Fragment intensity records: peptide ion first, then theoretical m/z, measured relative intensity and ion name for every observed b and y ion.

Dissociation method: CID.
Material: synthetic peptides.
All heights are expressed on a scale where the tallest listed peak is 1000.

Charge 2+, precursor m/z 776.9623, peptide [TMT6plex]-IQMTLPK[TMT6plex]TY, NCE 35
737.440|1000 <y4> / 686.425|780 <b8++> / 635.901|440 <b7++> / 605.839|420 <y8++> / 816.485|420 <b5>
1210.670|350 <y8> / 343.254|300 <b1> / 703.401|300 <b4> / 471.313|260 <b2> / 951.571|250 <y6>
1082.612|220 <y7> / 602.353|200 <b3> / 850.524|180 <y5> / 640.387|40 <y3> / 913.538|10 <b6>

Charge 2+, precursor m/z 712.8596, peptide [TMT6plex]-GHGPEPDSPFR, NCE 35
506.272|1000 <y4> / 919.447|820 <b7> / 424.251|120 <b2> / 1001.469|110 <y9> / 481.272|100 <b3>
944.447|70 <y8> / 718.352|60 <y6> / 287.192|40 <b1> / 419.240|30 <y3> / 569.767|30 <y10++>
578.325|30 <b4> / 707.367|30 <b5> / 1138.528|30 <y10> / 1250.600|30 <b10> / 402.714|20 <b6++>
847.394|20 <y7> / 1006.479|20 <b8> / 472.727|10 <y8++> / 552.270|10 <b9++> / 625.804|10 <b10++>

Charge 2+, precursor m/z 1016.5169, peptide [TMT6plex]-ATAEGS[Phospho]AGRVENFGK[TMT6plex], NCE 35
828.883|1000 <b14++> / 954.413|990 <b8> / 687.342|840 <y10++> / 376.276|620 <y1> / 922.520|370 <y6>
866.417|320 <y14++> / 473.292|310 <b3> / 694.409|270 <y4> / 433.297|200 <y2> / 800.372|170 <b13++>
826.355|160 <b6> / 1206.679|160 <y9> / 602.335|140 <b4> / 659.356|140 <b5> / 715.853|110 <y11++>
780.374|110 <y12++> / 823.451|110 <y5> / 1078.621|100 <y7> / 1338.625|100 <b11> / 1110.514|90 <b9>
402.255|80 <b2> / 1430.699|80 <y11> / 1656.758|80 <b14> / 603.843|70 <y9++> / 669.816|70 <b11++>
726.838|70 <b12++> / 815.893|70 <y13++> / 897.392|70 <b7> / 580.366|60 <y3> / 1135.642|60 <y8>
301.207|50 <b1> / 605.295|40 <b10++> / 1559.742|40 <y12> / 568.325|30 <y8++> / 1373.678|30 <y10>
1452.668|30 <b12> / 1209.583|20 <b10> / 1599.737|20 <b13> / 1630.779|10 <y13> / 1731.826|10 <y14>

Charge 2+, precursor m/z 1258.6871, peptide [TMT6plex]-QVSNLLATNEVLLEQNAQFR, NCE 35
1632.834|1000 <y14> / 771.456|770 <b5> / 884.540|740 <b6> / 1561.797|730 <y13> / 955.577|580 <b7>
1118.595|570 <y9> / 658.372|500 <b4> / 1745.918|490 <y15> / 892.427|470 <y7> / 1005.511|450 <y8>
1398.779|440 <b11> / 1511.863|430 <b12> / 763.385|410 <y6> / 1217.664|360 <y10> / 1460.749|360 <y12>
1624.947|300 <b13> / 1056.625|290 <b8> / 1299.711|280 <b10> / 1753.990|260 <b14> / 1859.002|200 <y16>
457.297|190 <b2> / 1346.706|170 <y11> / 635.326|120 <y5> / 1170.668|120 <b9> / 544.329|110 <b3>
1973.045|100 <y17> / 358.229|90 <b1> / 521.283|70 <y4> / 1882.048|70 <b15> / 1996.091|40 <b16>
450.246|30 <y3> / 987.026|20 <y17++> / 930.005|10 <y16++>

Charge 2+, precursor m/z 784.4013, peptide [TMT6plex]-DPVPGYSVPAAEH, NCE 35
1044.556|1000 <b8> / 524.246|660 <y5> / 1412.726|480 <b12> / 1027.484|460 <y10> / 541.318|440 <b3>
945.488|200 <b7> / 345.197|180 <b1> / 695.393|180 <b5> / 1223.605|170 <y12> / 1283.683|140 <b11>
858.456|130 <b6> / 710.347|120 <y7> / 514.246|80 <y10++> / 1212.646|80 <b10> / 623.315|70 <y6>
356.156|60 <y3> / 442.250|60 <b2> / 285.119|40 <y2> / 427.194|30 <y4> / 612.306|30 <y12++>
638.371|30 <b4> / 873.410|30 <y8> / 563.780|20 <y11++> / 1141.609|20 <b9> / 437.209|10 <y8++>
930.432|10 <y9>

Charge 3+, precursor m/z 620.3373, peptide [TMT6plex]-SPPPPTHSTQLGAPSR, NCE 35
608.361|1000 <b4> / 600.346|190 <y6> / 515.780|180 <b8++> / 487.262|160 <y5> / 916.485|140 <y9>
829.453|130 <y8> / 566.303|120 <b9++> / 806.461|120 <b6> / 472.264|110 <b7++> / 527.275|110 <y10++>
686.875|110 <b11++> / 630.333|100 <b10++> / 750.904|90 <b13++> / 771.905|70 <y15++> / 359.204|60 <y3>
430.241|60 <y4> / 577.799|60 <y11++> / 715.385|60 <b12++> / 842.946|60 <b15++> / 317.202|50 <b1>
728.405|50 <y7> / 458.746|40 <y9++> / 674.852|40 <y13++> / 511.308|30 <b3> / 414.255|20 <b2>
705.413|20 <b5> / 723.378|20 <y14++> / 799.430|20 <b14++> / 943.520|20 <b7> / 244.135|10 <y5++>
364.706|10 <y7++> / 415.230|10 <y8++> / 1053.544|10 <y10> / 1154.591|10 <y11>

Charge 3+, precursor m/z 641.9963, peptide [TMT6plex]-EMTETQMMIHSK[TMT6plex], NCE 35
600.367|1000 <y3> / 463.308|870 <y2> / 949.450|380 <b6> / 731.341|350 <b10++> / 713.451|300 <y4>
720.344|300 <b4> / 376.276|280 <y1> / 300.687|250 <y3++> / 1080.490|220 <b7> / 774.857|190 <b11++>
1211.531|190 <b8> / 1324.615|190 <b9> / 602.823|140 <y8++> / 844.491|120 <y5> / 591.301|100 <b3>
357.229|80 <y4++> / 488.270|80 <y6++> / 422.749|60 <y5++> / 359.213|50 <b1> / 490.253|50 <b2>
717.868|50 <y10++> / 783.388|50 <y11++> / 975.532|50 <y6> / 821.391|40 <b5> / 552.299|30 <y7++>
667.344|20 <y9++>

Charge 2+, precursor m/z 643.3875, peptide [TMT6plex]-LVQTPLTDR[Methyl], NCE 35
1097.640|1000 <b8> / 943.521|770 <y8> / 615.346|620 <y5> / 671.429|580 <b4> / 343.254|540 <b1>
570.381|450 <b3> / 442.323|410 <b2> / 844.452|310 <y7> / 716.394|220 <y6> / 881.566|210 <b6>
189.135|200 <y1> / 982.613|110 <b7> / 304.162|30 <y2> / 405.209|30 <y3> / 518.293|20 <y4>

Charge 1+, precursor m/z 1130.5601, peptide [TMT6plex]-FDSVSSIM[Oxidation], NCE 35
965.514|1000 <b7> / 852.430|530 <b6> / 678.366|430 <b4> / 765.398|340 <b5> / 579.298|220 <b3>
492.266|90 <b2>

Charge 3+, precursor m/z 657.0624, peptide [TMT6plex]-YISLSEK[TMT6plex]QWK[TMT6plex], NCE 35
788.977|1000 <y9++> / 524.339|760 <y4++> / 732.435|740 <y8++> / 704.416|450 <b8++> / 393.234|340 <b1>
562.355|320 <y2> / 690.414|320 <y3> / 640.387|310 <b7++> / 632.377|300 <y6++> / 376.276|260 <y1>
797.456|260 <b9++> / 922.508|240 <b6> / 506.318|220 <b2> / 593.350|180 <b3> / 688.919|160 <y7++>
706.434|130 <b4> / 588.861|100 <y5++> / 793.466|90 <b5> / 1047.672|40 <y4> / 1263.746|30 <y6>
1279.766|20 <b7> / 1176.714|10 <y5> / 1407.825|10 <b8>